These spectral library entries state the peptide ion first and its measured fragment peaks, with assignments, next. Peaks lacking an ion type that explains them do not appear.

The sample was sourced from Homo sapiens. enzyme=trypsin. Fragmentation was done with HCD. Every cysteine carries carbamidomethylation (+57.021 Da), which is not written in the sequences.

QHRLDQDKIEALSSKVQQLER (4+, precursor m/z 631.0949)
[110.0721,1495] "immonium H"
[158.0929,591] "y1-NH3"
[173.1290,787] "internal LS-CO"
[175.1198,5312] "y1"
[183.1135,1893] "internal LS-H2O"
[198.1248,627] "internal SK-H2O"
[201.0877,1059] "internal EA"
[201.1245,1534] "internal LS"
[215.1396,1096] "internal IE-CO"
[216.1353,1649] "internal SK"
[243.1349,1976] "internal IE"
[248.1147,939] "b2-H2O"
[249.0994,1411] "b2-NH3"
[296.1616,682] "internal IEA-H2O"
[304.1628,1863] "y2"
[314.1732,2070] "internal IEA"
[316.6684,2151] "b5-H2O^2"
[328.1818,612] "y5-H2O^2"
[405.2002,1088] "b3-NH3"
[417.2469,2363] "y3"
[438.2117,1885] "b7-H2O^2"
[450.7682,627] "y7^2"
[494.2834,550] "y8^2"
[502.2585,1976] "b8-H2O^2"
[517.3009,586] "b4-H2O"
[518.2877,668] "b4-NH3"
[527.2947,1237] "y4-H2O"
[528.2817,937] "y4-NH3"
[529.2919,635] "y9-NH3^2"
[535.3091,725] "b4"
[537.8024,1786] "y9^2"
[545.3065,4992] "y4"
[558.8069,1018] "b9-H2O^2"
[559.2970,1786] "b9-NH3^2"
[567.8058,961] "b9^2"
[623.3199,648] "b10-H2O^2"
[626.8441,990] "precursor-NH3^4"
[627.0923,1044] "precursor-NH3^4+i"
[633.3156,4531] "b5-NH3"
[650.3394,4052] "b5"
[655.3564,2058] "y5-H2O"
[656.3421,3005] "y5-NH3"
[659.3411,915] "b11-NH3^2"
[673.3662,9999] "y5"
[685.3790,1750] "y12-H2O^2"
[694.3847,2546] "y12^2"
[694.8875,2690] "y12^2+i"
[715.3911,1182] "b12-H2O^2"
[715.8821,687] "b12-NH3^2"
[750.9259,1557] "y13^2"
[761.3749,1982] "b6-NH3"
[772.4345,9716] "y6"
[778.3949,970] "b6"
[875.4159,1556] "b7-H2O"
[876.4032,4367] "b7-NH3"
[893.4255,2954] "b7"
[900.5334,1983] "y7"
[987.5671,2080] "y8"
[1004.5033,1043] "b8-NH3"
[1021.5112,859] "b8"
[1057.5647,586] "y9-NH3"
[1074.5966,3659] "y9"
Assignment confidence: 99%

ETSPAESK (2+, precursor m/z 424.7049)
[129.1035,559] "y1-H2O"
[147.1141,438] "y1"
[157.0976,566] "internal SP-CO"
[167.0825,617] "internal SP-H2O"
[169.0983,808] "internal PA"
[185.0933,2593] "internal SP"
[203.1033,962] "a2"
[213.0887,973] "b2-H2O"
[234.1468,4084] "y2"
[266.1437,6777] "y5^2"
[298.1411,1162] "internal PAE"
[309.6599,1961] "y6^2"
[345.1793,1226] "y3-H2O"
[363.1896,1882] "y3"
[385.1744,1198] "internal SPAE"
[434.2258,3630] "y4"
[531.2808,9999] "y5"
[618.3130,5371] "y6"
Assignment confidence: 99%

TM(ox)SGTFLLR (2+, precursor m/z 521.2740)
[120.0811,346] "immonium F"
[175.1187,1061] "y1"
[185.0917,896] "b2-CH4SO"
[231.0789,127] "b2-H2O"
[249.0902,1700] "b2"
[272.1235,292] "b3-CH4SO"
[288.2034,637] "y2"
[318.1115,155] "b3-H2O"
[336.1220,240] "b3"
[388.2263,365] "y7-H2O^2"
[401.2861,568] "y3"
[438.7488,123] "y8-CH4SO^2"
[461.7455,244] "y8-H2O^2"
[470.7491,133] "y8^2"
[489.2763,878] "precursor-CH4SO^2"
[512.2693,498] "precursor-H2O^2"
[548.3532,927] "y4"
[649.4017,722] "y5"
[706.4236,2455] "y6"
[775.4456,1295] "y7-H2O"
[793.4548,9999] "y7"
[940.4856,124] "y8"
Assignment confidence: 99%